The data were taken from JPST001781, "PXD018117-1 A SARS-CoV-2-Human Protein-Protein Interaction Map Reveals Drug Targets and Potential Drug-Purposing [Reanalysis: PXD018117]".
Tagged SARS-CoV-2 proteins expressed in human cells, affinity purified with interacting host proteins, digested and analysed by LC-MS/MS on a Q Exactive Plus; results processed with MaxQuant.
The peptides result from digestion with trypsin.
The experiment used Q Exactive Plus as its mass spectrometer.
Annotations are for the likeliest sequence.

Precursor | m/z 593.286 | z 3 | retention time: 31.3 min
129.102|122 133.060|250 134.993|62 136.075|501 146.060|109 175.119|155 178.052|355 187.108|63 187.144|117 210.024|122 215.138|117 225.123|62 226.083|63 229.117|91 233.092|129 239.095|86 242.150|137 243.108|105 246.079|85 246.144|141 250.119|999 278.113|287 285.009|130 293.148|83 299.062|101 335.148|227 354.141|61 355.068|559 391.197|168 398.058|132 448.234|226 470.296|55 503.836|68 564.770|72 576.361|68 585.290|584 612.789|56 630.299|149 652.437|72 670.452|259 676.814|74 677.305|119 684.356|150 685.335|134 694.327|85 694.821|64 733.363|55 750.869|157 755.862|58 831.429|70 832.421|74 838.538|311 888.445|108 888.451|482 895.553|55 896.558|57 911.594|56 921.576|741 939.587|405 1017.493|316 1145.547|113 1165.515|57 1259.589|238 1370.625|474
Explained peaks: {"Y immonium": 136.075, "y1": 175.119, "int LQ": 242.150, "int QN": 243.108, "a2": 250.119, "b2": 278.113, "y4 2+": 293.148, "y2": 335.148, "b3": 391.197, "y3": 448.234, "y9-NH3 2+": 564.770, "y4": 585.290, "y10 2+": 630.299, "y5": 684.356, "y11 2+": 694.327, "y12 2+": 750.869, "y6": 831.429, "y7": 888.451, "y8": 1017.493, "y9": 1145.547, "y10": 1259.589, "y11-NH3": 1370.625}
Peptide call: NYLQNQEGFVHIC[Carbamidomethyl]R
Confidence in the match: confident, 99%
Modifications: carbamidomethylation on C13; Theoretical neutral mass: 1776.8366 Da; Explained intensity: 49%; Bonds covered: 12 of 13; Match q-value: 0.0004; Order taken from the database: N1-Y2